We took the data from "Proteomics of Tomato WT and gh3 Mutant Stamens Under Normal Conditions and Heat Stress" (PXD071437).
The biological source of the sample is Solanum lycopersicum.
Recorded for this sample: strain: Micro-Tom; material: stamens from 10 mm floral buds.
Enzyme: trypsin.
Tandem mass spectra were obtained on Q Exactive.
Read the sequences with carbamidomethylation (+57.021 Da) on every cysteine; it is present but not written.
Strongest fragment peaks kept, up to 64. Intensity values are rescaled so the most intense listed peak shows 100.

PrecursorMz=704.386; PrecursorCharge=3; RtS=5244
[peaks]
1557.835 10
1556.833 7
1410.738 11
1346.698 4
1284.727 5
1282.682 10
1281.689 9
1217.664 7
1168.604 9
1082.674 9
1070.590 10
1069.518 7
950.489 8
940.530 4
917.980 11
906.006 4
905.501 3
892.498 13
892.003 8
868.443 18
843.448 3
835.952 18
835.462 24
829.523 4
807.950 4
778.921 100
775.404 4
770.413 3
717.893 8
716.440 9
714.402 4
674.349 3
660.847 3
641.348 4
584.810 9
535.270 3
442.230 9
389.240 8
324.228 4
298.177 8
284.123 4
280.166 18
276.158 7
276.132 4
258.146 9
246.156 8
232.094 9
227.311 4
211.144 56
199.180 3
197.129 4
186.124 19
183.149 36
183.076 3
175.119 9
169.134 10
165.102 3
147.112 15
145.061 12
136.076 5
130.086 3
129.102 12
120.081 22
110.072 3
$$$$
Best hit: SGSPLIPLAEFREPEVLEK
Chance of being right: 0.99
PTMs: none; Elemental formula: C96H155N23O30; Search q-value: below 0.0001; Source protein: UspA domain-containing protein (A0A3Q7I0B5); Organism: Solanum lycopersicum; Order taken from the database: S1-G2, P7-L8, A9-R12, P14-V16
Peaks accounted for: 120.081 -> imm(F), 129.102 -> y(1)-H2O+, 130.086 -> y(1)-NH3+, 145.061 -> b(2)+, 147.112 -> y(1)+, 232.094 -> b(3)+, 258.146 -> y(2)-H2O+, 276.158 -> y(2)+, 280.166 -> int SPL-H2O, 298.177 -> int SPL, 324.228 -> int PLI, 389.240 -> y(3)+, 442.230 -> b(5)+, 714.402 -> y(6)+, 770.413 -> y(13)-NH3++, 778.921 -> y(13)++, 835.462 -> y(14)++, 843.448 -> y(7)+, 892.003 -> y(15)++, 892.498 -> y(15)++ iso1, 940.530 -> y(16)++, 1346.698 -> y(11)+, 1556.833 -> y(13)+, 1557.835 -> y(13)+ iso1